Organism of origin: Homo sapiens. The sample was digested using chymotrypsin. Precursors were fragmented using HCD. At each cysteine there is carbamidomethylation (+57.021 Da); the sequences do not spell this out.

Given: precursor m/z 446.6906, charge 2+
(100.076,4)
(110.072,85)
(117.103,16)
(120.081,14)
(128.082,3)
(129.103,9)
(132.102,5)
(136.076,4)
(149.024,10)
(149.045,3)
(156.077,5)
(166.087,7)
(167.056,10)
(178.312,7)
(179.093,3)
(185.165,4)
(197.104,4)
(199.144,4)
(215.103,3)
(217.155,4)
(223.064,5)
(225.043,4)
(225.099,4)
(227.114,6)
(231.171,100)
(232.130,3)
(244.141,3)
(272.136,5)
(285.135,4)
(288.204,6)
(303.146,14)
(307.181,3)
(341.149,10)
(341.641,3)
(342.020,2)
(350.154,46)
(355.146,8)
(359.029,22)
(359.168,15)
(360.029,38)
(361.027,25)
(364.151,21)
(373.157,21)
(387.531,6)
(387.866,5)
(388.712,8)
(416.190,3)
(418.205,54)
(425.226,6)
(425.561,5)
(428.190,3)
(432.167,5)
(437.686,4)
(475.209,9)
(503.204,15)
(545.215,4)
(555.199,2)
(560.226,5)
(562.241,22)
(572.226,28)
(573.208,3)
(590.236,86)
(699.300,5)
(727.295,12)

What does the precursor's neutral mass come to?
The m/z less the proton mass (1.00728), all multiplied by 2, is 891.367 Da.

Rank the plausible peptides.
RDCASHF (99%)

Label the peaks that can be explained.
  166.087 y1+
  303.146 y2+
  272.136 b2+
  432.167 b3+
  503.204 b4+
  590.236 b5+
  727.295 b6+
  364.151 b6++
  285.135 y2-H2O+
  572.226 b5-H2O+
  573.208 b5-NH3+
  355.146 b6-H2O++
  244.141 a2+
  475.209 a4+
  562.241 a5+
  699.300 a6+
  437.686 precursor-H2O++
  110.072 imm H
  120.081 imm F

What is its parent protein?
Sulfhydryl oxidase 1 (QSOX1, O00391), residues 450 to 456.

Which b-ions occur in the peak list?
b2, b3, b4, b5 and b6.